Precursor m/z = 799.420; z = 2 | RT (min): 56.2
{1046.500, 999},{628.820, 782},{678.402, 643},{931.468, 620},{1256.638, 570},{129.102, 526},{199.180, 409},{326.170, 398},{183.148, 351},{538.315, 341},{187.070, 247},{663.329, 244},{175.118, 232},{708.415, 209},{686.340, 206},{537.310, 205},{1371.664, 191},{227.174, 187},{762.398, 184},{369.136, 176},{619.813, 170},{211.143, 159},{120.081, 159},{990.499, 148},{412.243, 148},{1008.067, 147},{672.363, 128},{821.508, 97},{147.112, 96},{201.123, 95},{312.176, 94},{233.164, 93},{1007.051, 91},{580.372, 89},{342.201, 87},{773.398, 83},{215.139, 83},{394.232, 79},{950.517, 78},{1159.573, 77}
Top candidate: IIDPIDGTTNFVHR
Estimated probability: 0.99
Protein: Inositol monophosphatase 1 (IMPA1, P29218)
Residues: 88-101
Taxon: Homo sapiens
Precursor neutral mass: 1596.825 Da
Order not fixed by the main ion series: G7-T8, N10-V12
Assigned peaks: y9 at 1046.500 | y11++ at 628.820 | y8 at 931.468 | y11 at 1256.638 | a2 at 199.180 | int(IDP) at 326.170 | int(PI-CO) at 183.148 | y1 at 175.118 | y12++ at 686.340 | y12 at 1371.664 | b2 at 227.174 | y11-H2O++ at 619.813 | int(PI) at 211.143 | imm F at 120.081 | y5 at 672.363 | y2 at 312.176 | b3 at 342.201 | y6 at 773.398 | y10 at 1159.573

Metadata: Sample species: Homo sapiens. The fragmentation method was HCD.